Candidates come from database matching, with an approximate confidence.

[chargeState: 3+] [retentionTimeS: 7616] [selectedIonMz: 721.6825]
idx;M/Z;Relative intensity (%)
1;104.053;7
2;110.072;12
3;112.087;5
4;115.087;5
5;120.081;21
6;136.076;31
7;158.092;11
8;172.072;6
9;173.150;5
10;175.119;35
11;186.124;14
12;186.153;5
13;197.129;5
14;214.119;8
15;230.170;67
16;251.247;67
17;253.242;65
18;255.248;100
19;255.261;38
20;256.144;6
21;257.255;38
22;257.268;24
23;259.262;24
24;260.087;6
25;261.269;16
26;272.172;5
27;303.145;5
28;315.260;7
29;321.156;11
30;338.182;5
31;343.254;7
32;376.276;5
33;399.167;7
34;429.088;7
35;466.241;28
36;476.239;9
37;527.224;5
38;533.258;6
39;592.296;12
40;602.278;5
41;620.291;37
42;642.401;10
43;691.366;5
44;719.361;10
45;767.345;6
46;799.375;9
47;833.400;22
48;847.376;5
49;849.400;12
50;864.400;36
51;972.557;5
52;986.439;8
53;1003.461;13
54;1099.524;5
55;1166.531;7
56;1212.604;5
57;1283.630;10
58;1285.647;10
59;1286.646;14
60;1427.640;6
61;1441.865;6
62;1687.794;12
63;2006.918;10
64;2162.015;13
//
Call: (tmt)-MDGSVNFYRPWDQYR
Confidence in the match: high, 99%
Mods: a TMT 6/10/11-plex tag on the N-terminus
Molecular formula: C95[13C]4H140N25[15N]O27S
Calculated mass: 2162.0206 Da
Error: +2.3 ppm
Intensity explained: 43%
Source protein: Microfibril associated protein 4 (A0A3Q2CUR8)
Residues: 59-73
Taxon: Cyprinodon variegatus
Neutral mass: 2162.026 Da
Fragment assignments: 104.05 imm M; 112.09 imm R-NH3; 120.08 imm F; 136.08 imm Y; 158.09 y1-NH3; 175.12 y1; 230.17 whole tag; 260.09 internal DGS; 321.16 y2-NH3; 338.18 y2; 399.17 internal PWD; 466.24 y3; 476.24 b2; 527.22 internal PWDQ; 533.26 b3; 592.30 a4; 602.28 b4-H2O; 620.29 b4; 691.37 a5; 719.36 b5; 767.35 y5; 833.40 b6; 847.38 y6-NH3; 849.40 b12(2+); 864.40 y6; 986.44 b14-NH3(2+); 1166.53 y8-NH3; 1427.64 y10-NH3; 1687.79 y13

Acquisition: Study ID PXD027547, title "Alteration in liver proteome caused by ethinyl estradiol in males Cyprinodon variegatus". Species of origin: Cyprinodon variegatus. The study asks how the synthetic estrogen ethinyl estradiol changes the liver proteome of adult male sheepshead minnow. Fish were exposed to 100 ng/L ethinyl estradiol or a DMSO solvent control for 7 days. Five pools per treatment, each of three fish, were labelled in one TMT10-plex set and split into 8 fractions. The sample: run type: fraction series; material: liver; sex: male; TMT mix: 5 ethinyl estradiol 100 ng/L pools and 5 solvent control (DMSO) pools; time: 7 days exposure. The protein sample was treated with trypsin for digestion. What were the spectra measured on? LTQ Orbitrap Elite.